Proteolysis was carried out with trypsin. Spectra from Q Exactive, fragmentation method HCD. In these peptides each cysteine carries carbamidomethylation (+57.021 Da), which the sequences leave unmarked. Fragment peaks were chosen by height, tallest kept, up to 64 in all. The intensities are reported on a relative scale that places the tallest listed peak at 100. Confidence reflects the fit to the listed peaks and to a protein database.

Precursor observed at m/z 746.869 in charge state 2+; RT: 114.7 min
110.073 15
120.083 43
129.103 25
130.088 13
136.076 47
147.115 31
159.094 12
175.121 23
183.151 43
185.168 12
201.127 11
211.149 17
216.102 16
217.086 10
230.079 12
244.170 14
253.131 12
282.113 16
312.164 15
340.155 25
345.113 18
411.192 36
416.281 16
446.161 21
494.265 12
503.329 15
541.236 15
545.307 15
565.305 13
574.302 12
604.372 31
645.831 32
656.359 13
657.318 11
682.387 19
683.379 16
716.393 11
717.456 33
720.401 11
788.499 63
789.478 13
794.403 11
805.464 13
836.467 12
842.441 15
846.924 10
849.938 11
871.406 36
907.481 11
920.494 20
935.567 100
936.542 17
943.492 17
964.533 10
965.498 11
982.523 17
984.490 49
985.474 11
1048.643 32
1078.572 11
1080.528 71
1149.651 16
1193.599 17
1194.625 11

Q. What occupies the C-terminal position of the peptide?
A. That is arginine (R).

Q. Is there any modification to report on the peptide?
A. Modifications to report: none.

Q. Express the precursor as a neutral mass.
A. With 1.00728 as the proton mass, (m/z − 1.00728) × 2 = 1491.723 Da.

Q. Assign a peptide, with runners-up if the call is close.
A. DSPICDFLELQR - 99%

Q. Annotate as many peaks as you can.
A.
ion	m/z
y8	1080.528
Imm-F	120.083
y10++	645.831
y1	175.121
y7	920.494
y9	1193.599
b3-H2O	282.113
y4	545.307
y6	805.464

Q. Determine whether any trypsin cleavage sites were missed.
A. The peptide contains none.